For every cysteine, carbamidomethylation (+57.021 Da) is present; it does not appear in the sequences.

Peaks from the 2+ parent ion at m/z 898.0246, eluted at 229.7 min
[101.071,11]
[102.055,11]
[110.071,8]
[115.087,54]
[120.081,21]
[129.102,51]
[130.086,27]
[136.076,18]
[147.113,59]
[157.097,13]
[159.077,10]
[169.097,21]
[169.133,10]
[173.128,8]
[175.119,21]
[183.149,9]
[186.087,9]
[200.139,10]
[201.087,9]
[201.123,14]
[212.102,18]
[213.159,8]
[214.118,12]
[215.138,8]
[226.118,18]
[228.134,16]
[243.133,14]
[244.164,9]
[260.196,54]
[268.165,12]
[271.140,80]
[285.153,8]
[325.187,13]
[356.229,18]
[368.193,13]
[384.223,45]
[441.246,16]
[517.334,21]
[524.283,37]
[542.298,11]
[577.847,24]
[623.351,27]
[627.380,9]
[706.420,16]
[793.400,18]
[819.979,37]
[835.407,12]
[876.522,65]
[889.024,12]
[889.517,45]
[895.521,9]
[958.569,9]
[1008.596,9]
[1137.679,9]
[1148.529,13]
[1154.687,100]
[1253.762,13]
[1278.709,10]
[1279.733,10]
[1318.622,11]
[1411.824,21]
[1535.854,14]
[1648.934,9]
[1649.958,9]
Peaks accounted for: 102.06 (imm E), 129.10 (a1), 130.09 (y1-NH3), 147.11 (y1), 157.10 (b1), 159.08 (internal GT), 173.13 (internal TV-CO), 201.12 (internal TV), 213.16 (internal VL), 214.12 (b2), 228.13 (internal GGI), 260.20 (y2), 271.14 (b3), 285.15 (internal GGIG), 356.23 (a4), 384.22 (b4), 441.25 (b5), 517.33 (y5), 524.28 (b6-H2O), 542.30 (b6), 577.85 (y11++), 623.35 (b7-H2O), 627.38 (y12++), 706.42 (y14++), 819.98 (y17++), 889.02 (precursor-H2O++), 889.52 (precursor-NH3++), 958.57 (y9), 1154.69 (y11), 1253.76 (y12), 1278.71 (b13), 1411.82 (y14), 1535.85 (b16), 1648.93 (b17)
Candidate sequences:
1. (carb)-IGGIGTVPVGRVETGVLK 0.99
Calculated monoisotopic mass: 1794.0363 Da; Precursor error: -0.9 ppm; Bond coverage: 11 of 17; Precursor neutral mass: 1794.035 Da

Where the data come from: Source species: Homo sapiens. Sample conditions: material: cell line; strain: TYKNUCP. Proteins were cut into peptides with trypsin. The fragments were produced by HCD.